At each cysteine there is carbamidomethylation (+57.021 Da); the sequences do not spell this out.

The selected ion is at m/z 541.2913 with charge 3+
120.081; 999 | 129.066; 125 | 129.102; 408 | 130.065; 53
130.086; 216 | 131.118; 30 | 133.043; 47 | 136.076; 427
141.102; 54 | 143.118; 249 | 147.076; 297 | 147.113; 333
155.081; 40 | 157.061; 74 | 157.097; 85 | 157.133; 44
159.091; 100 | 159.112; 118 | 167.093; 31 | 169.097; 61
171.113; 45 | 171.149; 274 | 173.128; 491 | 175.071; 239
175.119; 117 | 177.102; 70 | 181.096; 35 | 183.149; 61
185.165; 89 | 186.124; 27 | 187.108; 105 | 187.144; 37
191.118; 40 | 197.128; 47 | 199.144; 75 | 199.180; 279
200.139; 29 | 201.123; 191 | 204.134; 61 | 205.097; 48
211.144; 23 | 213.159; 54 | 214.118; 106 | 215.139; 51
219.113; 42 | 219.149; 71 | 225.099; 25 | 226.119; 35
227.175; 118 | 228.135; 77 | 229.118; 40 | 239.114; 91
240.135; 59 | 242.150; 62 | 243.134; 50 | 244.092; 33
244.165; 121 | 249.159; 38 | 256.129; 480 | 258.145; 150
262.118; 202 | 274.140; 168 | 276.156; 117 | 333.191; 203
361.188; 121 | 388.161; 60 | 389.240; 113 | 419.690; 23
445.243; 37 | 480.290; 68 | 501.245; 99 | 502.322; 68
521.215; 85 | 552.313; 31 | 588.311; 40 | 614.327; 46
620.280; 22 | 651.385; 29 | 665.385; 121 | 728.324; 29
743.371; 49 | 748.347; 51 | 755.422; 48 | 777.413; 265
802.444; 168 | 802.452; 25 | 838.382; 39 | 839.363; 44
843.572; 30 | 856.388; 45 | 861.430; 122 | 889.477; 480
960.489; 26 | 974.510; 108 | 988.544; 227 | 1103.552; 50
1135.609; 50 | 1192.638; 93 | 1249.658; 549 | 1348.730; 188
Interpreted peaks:
m/z 120.081: imm(F)
m/z 129.102: y1-H2O
m/z 130.086: y1-NH3
m/z 136.076: imm(Y)
m/z 147.076: a2
m/z 147.113: y1
m/z 157.061: b2-H2O
m/z 157.097: int. VG
m/z 159.112: int. SV-CO
m/z 169.097: int. SV-H2O
m/z 171.149: int. VV-CO
m/z 175.071: b2
m/z 177.102: int. GF-CO
m/z 187.108: int. SV
m/z 199.144: int. VV
m/z 199.180: int. LL-CO
m/z 205.097: int. GF
m/z 214.118: int. VGG
m/z 215.139: int. LE-CO
m/z 225.099: int. SH
m/z 227.175: int. LL
m/z 243.134: int. LE
m/z 256.129: b3-H2O
m/z 258.145: y2-H2O
m/z 262.118: int. GGF
m/z 274.140: b3
m/z 276.156: y2
m/z 333.191: y5++
m/z 361.188: int. VGGF
m/z 388.161: int. SHY
m/z 389.240: y3
m/z 445.243: y7++
m/z 501.245: int. SHYL
m/z 502.322: y4
m/z 588.311: y10-NH3++
m/z 665.385: y5
m/z 802.444: y6
m/z 889.477: y7
m/z 988.544: y8
m/z 1135.609: y9
m/z 1192.638: y10
m/z 1249.658: y11
m/z 1348.730: y12
Assignment: SSVVGGFVSHYLLEK
Certainty: 0.99
Calculated monoisotopic mass: 1620.8512 Da
Error: +0.6 ppm
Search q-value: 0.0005
Protein: Unconventional myosin-VI (Myo6, Q64331)
Taxon: Mus musculus
Order not fixed by the main ion series: none

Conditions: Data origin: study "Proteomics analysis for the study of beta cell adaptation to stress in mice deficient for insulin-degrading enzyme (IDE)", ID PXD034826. Source species: Mus musculus. Islets (~100 per mouse) lysed in RIPA, ethanol-precipitated, reduced/alkylated (TCEP/CAA), trypsin digested; nanoLC on 50 cm C18 column, 180 min gradient, Q Exactive Plus, top-10 data-dependent HCD, triplicate injections. enzyme=trypsin. Processing: isotope clusters collapsed and converted to charge 1; other peaks left as measured.